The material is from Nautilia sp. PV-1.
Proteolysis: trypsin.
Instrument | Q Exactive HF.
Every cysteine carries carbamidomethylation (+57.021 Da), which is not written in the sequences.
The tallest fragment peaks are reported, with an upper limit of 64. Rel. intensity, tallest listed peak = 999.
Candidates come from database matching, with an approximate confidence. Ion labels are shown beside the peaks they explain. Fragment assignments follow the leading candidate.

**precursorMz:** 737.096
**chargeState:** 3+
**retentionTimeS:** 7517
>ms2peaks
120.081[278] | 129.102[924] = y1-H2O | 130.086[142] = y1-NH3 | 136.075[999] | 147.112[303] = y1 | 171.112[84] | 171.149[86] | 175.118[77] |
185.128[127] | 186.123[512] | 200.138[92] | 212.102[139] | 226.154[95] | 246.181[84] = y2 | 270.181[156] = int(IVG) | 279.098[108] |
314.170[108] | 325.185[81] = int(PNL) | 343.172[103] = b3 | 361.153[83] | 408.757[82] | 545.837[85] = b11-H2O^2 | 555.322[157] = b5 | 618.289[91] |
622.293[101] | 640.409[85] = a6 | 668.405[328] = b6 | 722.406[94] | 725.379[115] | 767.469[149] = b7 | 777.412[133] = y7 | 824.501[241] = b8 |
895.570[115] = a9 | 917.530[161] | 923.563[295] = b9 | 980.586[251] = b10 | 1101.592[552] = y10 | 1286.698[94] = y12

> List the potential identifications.
RADIVIVGVGKPNLITADMVK
Confidence: 0.99

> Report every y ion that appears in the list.
y1, y2, y7, y10 and y12.

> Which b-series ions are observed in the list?
b3, b5, b6, b7, b8, b9 and b10.

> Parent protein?
Bifunctional protein FolD (folD, B9L952, Nautilia profundicola), residues 199 to 219.

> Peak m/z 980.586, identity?
The peak at m/z 980.586 belongs to b10, i.e. the first 10 residues (RADIVIVGVG), charge 1+.